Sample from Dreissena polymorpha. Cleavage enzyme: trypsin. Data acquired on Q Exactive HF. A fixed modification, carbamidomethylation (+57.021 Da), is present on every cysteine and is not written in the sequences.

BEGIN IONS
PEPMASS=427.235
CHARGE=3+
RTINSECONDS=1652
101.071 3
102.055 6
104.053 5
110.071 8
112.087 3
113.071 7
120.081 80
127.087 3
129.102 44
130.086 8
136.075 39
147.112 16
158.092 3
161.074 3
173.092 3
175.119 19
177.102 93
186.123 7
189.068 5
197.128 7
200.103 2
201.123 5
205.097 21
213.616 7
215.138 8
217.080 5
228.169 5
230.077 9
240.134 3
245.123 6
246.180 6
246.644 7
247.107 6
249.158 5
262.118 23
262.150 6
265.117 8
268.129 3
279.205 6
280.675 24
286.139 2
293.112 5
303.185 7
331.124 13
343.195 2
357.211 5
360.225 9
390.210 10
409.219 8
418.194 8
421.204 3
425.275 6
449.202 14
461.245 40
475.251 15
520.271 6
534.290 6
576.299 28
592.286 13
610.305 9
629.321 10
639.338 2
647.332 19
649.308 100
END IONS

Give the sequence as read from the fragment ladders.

The precursor m/z of 427.235 at charge 3+ translates to a neutral mass of 1278.683 Da.

y series from the C-terminal end, starting value H2O + H+ (19.018):
y1 147.112: +128.094 = K
y2 246.180: +99.068 = V
y3 360.225: +114.045 = N
y4 475.251: +115.026 = D
y5 576.299: +101.048 = T
y6 647.332: +71.033 = A
Subtract the last y ion from the whole peptide (MH+): 632.36 = unidentified residues

b series | from N-terminus | start H+ (1.007):
b2 228.169: +227.162 = a gap that fits K + V (order open)
b3 357.211: +129.042 = E
b4 520.271: +163.060 = Y

From b 520.271, y 647.332 and the neutral mass: 113.09 = L/I

So far the sequence reads {227.162}EYLATDNVK, with masses in place of the unread parts. Leu and Ile weigh the same, so both are written L.

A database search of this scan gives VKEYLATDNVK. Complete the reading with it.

227.162: VK, 227.163 by calculation
Total: 1278.682 Da calculated, 1278.683 Da from the precursor.

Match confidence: firm, 99%
Interpreted peaks: 147.112 (y1), 246.180 (y2), 360.225 (y3), 475.251 (y4), 576.299 (y5), 647.332 (y6), 228.169 (b2), 357.211 (b3), 520.271 (b4), 129.102 (y1-18), 130.086 (y1-17), 343.195 (y3-17), 629.321 (y6-18), 102.055 (immonium E), 136.075 (immonium Y)
Likely co-fragmented peptide: GFGMAQSR (2+, m/z 427.20): 175.119 (y1), 205.097 (b2), 262.118 (b3), 262.150 (y2), 390.210 (y3), 461.245 (y4), 592.286 (y5), 649.308 (y6)